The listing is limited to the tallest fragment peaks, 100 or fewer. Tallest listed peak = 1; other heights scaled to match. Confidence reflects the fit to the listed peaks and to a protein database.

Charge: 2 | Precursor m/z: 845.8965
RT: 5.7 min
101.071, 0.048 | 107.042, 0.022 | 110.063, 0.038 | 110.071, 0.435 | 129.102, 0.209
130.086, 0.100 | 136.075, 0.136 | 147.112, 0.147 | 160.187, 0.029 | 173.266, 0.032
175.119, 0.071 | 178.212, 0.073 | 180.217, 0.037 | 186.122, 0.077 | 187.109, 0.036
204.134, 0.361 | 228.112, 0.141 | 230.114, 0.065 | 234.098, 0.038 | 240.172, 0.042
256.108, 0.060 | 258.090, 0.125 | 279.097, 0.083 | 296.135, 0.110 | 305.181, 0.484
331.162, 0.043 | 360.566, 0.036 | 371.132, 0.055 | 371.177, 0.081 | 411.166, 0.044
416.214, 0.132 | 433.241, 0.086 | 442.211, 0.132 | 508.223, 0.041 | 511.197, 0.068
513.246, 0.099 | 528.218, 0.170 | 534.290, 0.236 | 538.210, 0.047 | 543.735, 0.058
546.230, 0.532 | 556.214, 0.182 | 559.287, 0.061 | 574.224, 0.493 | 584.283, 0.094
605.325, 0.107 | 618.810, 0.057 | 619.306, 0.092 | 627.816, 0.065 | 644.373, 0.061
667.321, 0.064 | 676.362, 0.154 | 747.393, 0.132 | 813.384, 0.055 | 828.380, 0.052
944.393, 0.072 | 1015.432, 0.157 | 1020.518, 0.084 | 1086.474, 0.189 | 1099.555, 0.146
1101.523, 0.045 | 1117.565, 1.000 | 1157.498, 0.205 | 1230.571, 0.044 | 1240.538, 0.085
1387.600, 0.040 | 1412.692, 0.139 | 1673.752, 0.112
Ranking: {"YDGTHPC[Carbamidomethyl]LAAATQTGK": "high"}
PTMs: carbamidomethylation on C7 | Chemical formula: C71H111N21O25S | Calculated mass: 1689.7781 Da | Precursor mass error: +0.2 ppm | Intensity explained: 83% | Bond coverage: 12 of 15 | Order not fixed by the main ion series: Y1-D2, G3-T4, C7-L8
Ions assigned: 147.11 is y1, 204.13 is y2, 305.18 is y3, 433.24 is y4, 534.29 is y5, 605.33 is y6, 676.36 is y7, 747.39 is y8, 1020.52 is y10, 1117.57 is y11, 559.29 is y11(2+), 627.82 is y12(2+), 1412.69 is y14, 279.10 is b2, 574.22 is b5, 944.39 is b8, 1015.43 is b9, 508.22 is b9(2+), 1086.47 is b10, 543.74 is b10(2+), 1157.50 is b11, 129.10 is y1-H2O, 130.09 is y1-NH3, 186.12 is y2-H2O, 187.11 is y2-NH3, 416.21 is y4-NH3, 1099.56 is y11-H2O, 618.81 is y12-H2O(2+), 619.31 is y12-NH3(2+), 556.21 is b5-H2O, 1240.54 is b12-H2O, 546.23 is a5, 230.11 is int(TQ), 258.09 is int(PC[Carbamidomethyl]), 296.14 is int(GTH), 331.16 is int(TQT), 371.18 is int(PC[Carbamidomethyl]L), 442.21 is int(PC[Carbamidomethyl]LA), 513.25 is int(PC[Carbamidomethyl]LAA), 584.28 is int(PC[Carbamidomethyl]LAAA), 101.07 is imm Q, 110.07 is imm H, 136.08 is imm Y

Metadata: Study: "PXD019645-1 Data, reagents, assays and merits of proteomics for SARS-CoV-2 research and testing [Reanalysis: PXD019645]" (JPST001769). The digesting enzyme was trypsin. Measurements were performed with Orbitrap Fusion Lumos as the instrument.